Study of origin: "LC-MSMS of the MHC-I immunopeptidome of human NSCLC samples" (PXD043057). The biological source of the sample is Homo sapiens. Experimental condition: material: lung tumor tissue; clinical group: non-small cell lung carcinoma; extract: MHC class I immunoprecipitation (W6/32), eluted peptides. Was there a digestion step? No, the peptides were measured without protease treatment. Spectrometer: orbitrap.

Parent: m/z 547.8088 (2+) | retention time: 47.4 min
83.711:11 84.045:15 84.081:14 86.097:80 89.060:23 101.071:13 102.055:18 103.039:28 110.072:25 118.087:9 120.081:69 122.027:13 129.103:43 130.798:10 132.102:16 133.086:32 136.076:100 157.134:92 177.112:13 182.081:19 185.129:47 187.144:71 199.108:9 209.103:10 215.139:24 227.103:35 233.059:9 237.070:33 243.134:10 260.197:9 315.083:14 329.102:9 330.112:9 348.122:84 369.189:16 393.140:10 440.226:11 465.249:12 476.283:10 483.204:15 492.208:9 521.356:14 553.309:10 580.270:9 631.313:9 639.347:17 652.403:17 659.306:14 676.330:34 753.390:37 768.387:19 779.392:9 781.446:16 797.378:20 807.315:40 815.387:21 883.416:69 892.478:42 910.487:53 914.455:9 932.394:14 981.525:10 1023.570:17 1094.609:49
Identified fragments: 132.102 is y1 +L, 260.197 is y2 +K, 652.403 is y5 +YTK, 781.446 is y6 +E, 910.487 is y7 +E, 1023.570 is y8 +L, 185.129 is b2 +AL, 892.478 is y7-H2O, 157.134 is a2, 1094.609 is prec, 84.045 is E-H2O immonium, 84.081 is K-NH3 immonium, 86.097 is L/I immonium, 102.055 is E immonium, 136.076 is Y immonium
Call: ALEEYTKKL (confidence 99%)
Formula: C50H83N11O16 | Calculated mass: 1093.6019 Da | Error: +1.0 ppm | Bonds covered: 6 of 8 | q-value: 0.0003 | From protein: Apolipoprotein A-I (APOA1, P02647) | Location: 256-264 | Organism: Homo sapiens